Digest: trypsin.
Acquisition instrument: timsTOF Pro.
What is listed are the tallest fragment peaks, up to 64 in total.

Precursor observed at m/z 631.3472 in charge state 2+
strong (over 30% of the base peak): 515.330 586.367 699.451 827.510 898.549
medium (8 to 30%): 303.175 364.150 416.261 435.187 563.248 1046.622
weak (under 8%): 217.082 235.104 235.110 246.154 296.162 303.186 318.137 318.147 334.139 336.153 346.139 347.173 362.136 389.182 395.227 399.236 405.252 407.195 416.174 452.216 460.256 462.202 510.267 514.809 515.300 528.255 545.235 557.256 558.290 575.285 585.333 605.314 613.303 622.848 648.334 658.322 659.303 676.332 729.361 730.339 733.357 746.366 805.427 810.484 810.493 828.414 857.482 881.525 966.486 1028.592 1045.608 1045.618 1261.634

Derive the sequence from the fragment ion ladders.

Precursor m/z 631.3472 at 2+ works out to 1260.680 Da neutral mass.

The y series goes from the C-terminus, and its starting value is water plus a proton (19.018):
y2 246.154: +227.136 = possibly A + R, or L/I + N, or Q + V
y3 303.175: +57.021 = G
y4 416.261: +113.086 = L/I
y5 515.330: +99.069 = V
y6 586.367: +71.037 = A
y7 699.451: +113.084 = L/I
y8 827.510: +128.059 = Q
y9 898.549: +71.039 = A
y10 1045.618: +147.069 = F
Last y -> MH+ (whole peptide): 216.07 = possibly D + T, or E + S

b ladder (N-terminus first), start = proton (1.007):
b2 217.082: +216.075 = possibly D + T, or E + S
b3 364.150: +147.068 = F
b4 435.187: +71.037 = A
b5 563.248: +128.061 = Q
b6 676.332: +113.084 = L/I

What the steps support is <gap 216.075>FAQLAVLG<gap 227.136>; they leave the rest open. Each L may be isoleucine.

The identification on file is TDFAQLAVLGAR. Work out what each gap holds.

- TD: calculated 216.075, observed 216.075
- AR: calculated 227.138, observed 227.136
The whole peptide comes to 1260.683 Da, against 1260.680 measured.

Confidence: almost certain, 99%
Fragment ions:
  217.08 b2
  246.15 y2
  303.18 y3
  334.14 DFA internal
  336.15 a3
  346.14 b3-18
  347.17 FAQ internal
  364.15 b3
  399.24 y4-17
  407.20 a4
  416.26 y4
  435.19 b4
  460.26 FAQL internal
  462.20 DFAQ internal
  515.33 y5
  545.24 b5-18
  563.25 b5
  586.37 y6
  648.33 a6
  658.32 b6-18
  659.30 b6-17
  676.33 b6
  699.45 y7
  729.36 b7-18
  730.34 b7-17
  810.48 y8-17
  827.51 y8
  881.53 y9-17
  898.55 y9
  1028.59 y10-17
  1045.62 y10